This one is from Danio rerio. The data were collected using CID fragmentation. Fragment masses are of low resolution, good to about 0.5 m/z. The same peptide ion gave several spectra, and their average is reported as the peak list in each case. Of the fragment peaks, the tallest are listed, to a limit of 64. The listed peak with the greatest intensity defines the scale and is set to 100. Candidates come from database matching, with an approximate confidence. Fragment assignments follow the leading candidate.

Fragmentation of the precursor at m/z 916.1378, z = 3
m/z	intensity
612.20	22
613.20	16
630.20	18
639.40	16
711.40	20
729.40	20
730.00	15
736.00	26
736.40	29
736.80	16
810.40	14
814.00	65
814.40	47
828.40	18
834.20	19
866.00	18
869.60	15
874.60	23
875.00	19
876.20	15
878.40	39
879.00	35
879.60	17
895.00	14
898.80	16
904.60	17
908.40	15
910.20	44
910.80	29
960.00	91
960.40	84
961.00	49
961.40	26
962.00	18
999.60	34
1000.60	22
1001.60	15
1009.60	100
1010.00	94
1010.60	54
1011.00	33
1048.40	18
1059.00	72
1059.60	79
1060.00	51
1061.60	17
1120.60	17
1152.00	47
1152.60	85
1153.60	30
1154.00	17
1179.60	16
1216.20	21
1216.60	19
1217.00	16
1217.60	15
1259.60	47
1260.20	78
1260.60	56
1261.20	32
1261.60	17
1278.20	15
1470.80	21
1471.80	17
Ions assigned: y8 = 999.60 | y12 = 1470.80 | y13++ +R = 814.00 | y14++ +E = 878.40 | y15++ +Y = 960.00 | y16++ +V = 1009.60 | y17++ +V = 1059.00 | y18++ +W = 1152.60 | y20++ +GA = 1216.20 | b6 = 630.20 | b7 +V = 729.40 | b8 +V = 828.40 | b10 +YE = 1120.60 | b15++ = 874.60 | b18++ +GYQ = 1048.40 | b20++ +YV = 1179.60 | b6-H2O = 612.20 | b7-H2O = 711.40 | b8-H2O = 810.40 | y10 or y21++ = 1259.60 | precursor-H2O+++ = 910.20 | y8 isotope = 1000.60 | y12 isotope = 1471.80
Best candidate: VESGAWVVYERPNFIGYQYVLTR, probability 0.98
Modified residues: none
Calculated mass: 2745.3915 Da
Share of listed intensity explained: 40%
Backbone bonds with an ion: 11 of 22
Order not fixed by the main ion series: V1-S3, G4-A5, P12-I15, G16-Q18, Y19-V20, L21-R23